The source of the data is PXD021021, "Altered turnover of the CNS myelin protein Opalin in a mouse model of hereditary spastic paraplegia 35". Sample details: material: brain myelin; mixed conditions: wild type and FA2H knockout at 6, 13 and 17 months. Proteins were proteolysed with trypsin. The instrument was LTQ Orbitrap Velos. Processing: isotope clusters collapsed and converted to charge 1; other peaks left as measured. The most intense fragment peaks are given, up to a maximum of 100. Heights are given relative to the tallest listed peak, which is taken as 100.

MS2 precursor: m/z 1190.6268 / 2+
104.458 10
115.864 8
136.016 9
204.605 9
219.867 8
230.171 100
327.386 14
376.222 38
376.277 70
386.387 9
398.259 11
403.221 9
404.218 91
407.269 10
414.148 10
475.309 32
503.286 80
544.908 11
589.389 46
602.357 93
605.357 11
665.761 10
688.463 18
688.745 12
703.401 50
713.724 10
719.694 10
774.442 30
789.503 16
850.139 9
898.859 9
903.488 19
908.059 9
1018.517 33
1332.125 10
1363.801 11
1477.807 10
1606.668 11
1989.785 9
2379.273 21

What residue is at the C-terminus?
The residue is lysine (K).

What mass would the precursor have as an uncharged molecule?
Mass (neutral) 2379.239 Da, computed as (m/z − 1.00728) × 2.

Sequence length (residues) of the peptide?
The peptide has 18 residues.

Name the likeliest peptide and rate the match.
(tmt)-C(pam)VVTAEDGTQSEATVNVK(tmt)
Chance of being right: 99%

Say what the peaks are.
230.171 (whole tag), 376.222 (a1), 376.277 (y1), 404.218 (b1), 503.286 (b2), 589.389 (y3), 602.357 (b3), 688.463 (y4), 703.401 (b4), 774.442 (b5), 789.503 (y5), 903.488 (b6), 1018.517 (b7)

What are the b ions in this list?
b1, b2, b3, b4, b5, b6 and b7.